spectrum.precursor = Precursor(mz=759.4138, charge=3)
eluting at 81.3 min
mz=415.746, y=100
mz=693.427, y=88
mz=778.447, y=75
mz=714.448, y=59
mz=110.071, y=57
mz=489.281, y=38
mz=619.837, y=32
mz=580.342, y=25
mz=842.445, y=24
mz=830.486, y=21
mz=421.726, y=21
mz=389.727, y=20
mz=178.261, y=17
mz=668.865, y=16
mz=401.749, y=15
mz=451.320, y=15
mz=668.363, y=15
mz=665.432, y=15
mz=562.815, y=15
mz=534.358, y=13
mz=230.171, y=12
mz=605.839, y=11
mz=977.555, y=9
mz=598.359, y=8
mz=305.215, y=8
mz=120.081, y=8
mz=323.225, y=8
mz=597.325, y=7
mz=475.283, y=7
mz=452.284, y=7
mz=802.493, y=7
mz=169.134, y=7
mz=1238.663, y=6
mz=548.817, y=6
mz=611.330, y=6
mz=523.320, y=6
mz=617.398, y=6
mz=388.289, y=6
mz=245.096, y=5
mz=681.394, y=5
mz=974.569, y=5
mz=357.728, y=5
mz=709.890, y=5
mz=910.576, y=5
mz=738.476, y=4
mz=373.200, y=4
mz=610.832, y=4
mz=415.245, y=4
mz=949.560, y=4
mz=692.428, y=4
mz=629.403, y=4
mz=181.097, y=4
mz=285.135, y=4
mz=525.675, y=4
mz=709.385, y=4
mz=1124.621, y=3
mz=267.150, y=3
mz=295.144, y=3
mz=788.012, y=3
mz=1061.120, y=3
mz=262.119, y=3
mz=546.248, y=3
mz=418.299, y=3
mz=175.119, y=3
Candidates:
- (+304.21)-FAGLHFFNPVPM(+15.99)M(+15.99)K(+304.21) 0.99
Modified residues: a TMTpro tag on the N-terminus, oxidation on M12, oxidation on M13 and a TMTpro tag on K14
Monoisotopic mass: 2275.2143 Da
From protein: Hydroxyacyl-coenzyme A dehydrogenase, mitochondrial (Hadh, Q61425)
Residues: 166-179
Protein's organism: Mus musculus
Peak labels:
110.071  immonium H
120.081  immonium F
245.096  int. PM(+15.99)
262.119  int. FN
267.150  int. FF-28
285.135  int. HF
295.144  int. FF
305.215  whole tag
373.200  y3(2+)
389.727  y4-64(2+)
415.746  b5(2+)
421.726  y4(2+)
451.320  y1
452.284  b1
489.281  b6(2+)
523.320  b2
534.358  y2-64
546.248  int. HFFN
562.815  b7(2+)
580.342  b3
598.359  y2
610.832  b8-18(2+)
619.837  b8(2+)
665.432  a4
668.363  b9(2+)
668.865  b9(2+) iso1
681.394  y3-64
693.427  b4
709.385  b10-17(2+)
709.890  b10-17(2+) iso1
778.447  y4-64
802.493  a5
830.486  b5
842.445  y4
949.560  a6
974.569  y6-64
977.555  b6
1124.621  b7
1238.663  b8

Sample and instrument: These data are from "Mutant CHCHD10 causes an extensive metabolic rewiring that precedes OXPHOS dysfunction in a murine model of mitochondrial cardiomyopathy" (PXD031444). Material from Mus musculus was analysed. Recorded for this sample: material: heart. Proteins were proteolysed with trypsin. How were the spectra acquired? On Orbitrap Fusion Lumos, using HCD.